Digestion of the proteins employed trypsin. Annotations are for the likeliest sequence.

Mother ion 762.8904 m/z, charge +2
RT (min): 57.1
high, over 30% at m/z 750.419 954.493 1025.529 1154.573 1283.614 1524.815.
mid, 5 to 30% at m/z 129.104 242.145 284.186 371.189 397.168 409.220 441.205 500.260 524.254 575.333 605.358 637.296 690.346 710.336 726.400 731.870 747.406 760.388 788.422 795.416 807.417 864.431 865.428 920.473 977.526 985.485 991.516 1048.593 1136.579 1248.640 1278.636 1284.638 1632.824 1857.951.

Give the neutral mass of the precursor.
1523.766 Da, i.e. (m/z − 1.00728) × 2.

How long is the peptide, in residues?
Length: 13 residues.

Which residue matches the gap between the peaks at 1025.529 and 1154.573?
The interval measures 129.044 and matches glutamate (E), residue mass 129.043.

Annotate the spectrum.
409.220	y3 +SFR
750.419	y6 +LID
954.493	y8 +GF
1025.529	y9 +A
1154.573	y10 +E
1283.614	y11 +E
242.145	b2 +IQ
371.189	b3 +E
1136.579	y10-H2O

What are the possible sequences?
IQEEAGFLIDSFR
Est. probability: 90%

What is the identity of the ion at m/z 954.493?
The identity of the m/z 954.493 peak is y8: the last 8 residues (GFLIDSFR), charge 1+.

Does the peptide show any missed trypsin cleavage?
Missed cleavages: none.

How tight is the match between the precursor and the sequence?
The calculated value is m/z 762.8883, and the resulting error is +2.8 ppm.